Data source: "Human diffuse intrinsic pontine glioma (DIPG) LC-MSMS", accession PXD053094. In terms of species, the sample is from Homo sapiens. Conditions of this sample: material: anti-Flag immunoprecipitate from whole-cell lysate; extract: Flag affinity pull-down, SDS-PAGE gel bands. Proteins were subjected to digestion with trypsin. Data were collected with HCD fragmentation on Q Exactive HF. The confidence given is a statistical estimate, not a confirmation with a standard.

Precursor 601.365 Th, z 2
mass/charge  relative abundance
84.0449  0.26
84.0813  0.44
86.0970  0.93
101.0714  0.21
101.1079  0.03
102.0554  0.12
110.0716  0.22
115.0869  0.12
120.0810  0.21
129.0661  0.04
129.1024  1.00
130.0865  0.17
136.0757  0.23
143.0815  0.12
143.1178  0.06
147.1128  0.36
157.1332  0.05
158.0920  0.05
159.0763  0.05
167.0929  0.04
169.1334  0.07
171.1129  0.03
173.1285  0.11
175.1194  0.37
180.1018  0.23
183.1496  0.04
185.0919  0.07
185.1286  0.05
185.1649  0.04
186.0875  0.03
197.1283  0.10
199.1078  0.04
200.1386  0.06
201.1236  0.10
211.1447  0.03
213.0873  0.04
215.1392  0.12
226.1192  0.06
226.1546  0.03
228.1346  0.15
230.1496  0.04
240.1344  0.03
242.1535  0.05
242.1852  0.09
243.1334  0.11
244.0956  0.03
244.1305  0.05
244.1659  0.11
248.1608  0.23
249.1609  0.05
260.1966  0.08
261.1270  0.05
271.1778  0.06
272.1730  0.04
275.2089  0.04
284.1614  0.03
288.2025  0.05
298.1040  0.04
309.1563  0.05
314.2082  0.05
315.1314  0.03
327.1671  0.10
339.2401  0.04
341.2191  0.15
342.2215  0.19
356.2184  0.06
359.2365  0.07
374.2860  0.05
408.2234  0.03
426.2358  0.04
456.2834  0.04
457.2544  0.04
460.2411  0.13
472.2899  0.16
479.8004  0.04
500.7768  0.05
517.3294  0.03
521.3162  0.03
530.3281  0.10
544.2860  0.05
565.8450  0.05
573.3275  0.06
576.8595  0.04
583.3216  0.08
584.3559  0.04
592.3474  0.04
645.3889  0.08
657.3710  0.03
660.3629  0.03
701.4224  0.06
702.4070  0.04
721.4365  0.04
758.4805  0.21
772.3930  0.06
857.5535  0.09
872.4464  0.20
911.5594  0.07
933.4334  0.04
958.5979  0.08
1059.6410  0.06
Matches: {"AATTVLQELKK": "firm"}
Mods: none | Molecular formula: C53H96N14O17 | Theoretical neutral mass: 1200.7078 Da | Bonds covered: 9 of 10 | Organism: Homo sapiens
Fragment assignments:
mz,ion
147.11,y1
275.21,y2
517.33,y4
645.39,y5
758.48,y6
857.55,y7
958.60,y8
479.80,y8(2+)
1059.64,y9
530.33,y9(2+)
565.85,y10(2+)
143.08,b2
244.13,b3
129.10,y1-H2O
130.09,y1-NH3
521.32,y9-H2O(2+)
226.12,b3-H2O
327.17,b4-H2O
426.24,b5-H2O
115.09,a2
592.35,parent-H2O(2+)
314.21,int. TVL
341.22,int. VLQ
84.04,imm E-H2O
84.08,imm K-NH3
86.10,imm L/I
101.07,imm Q
101.11,imm K
102.06,imm E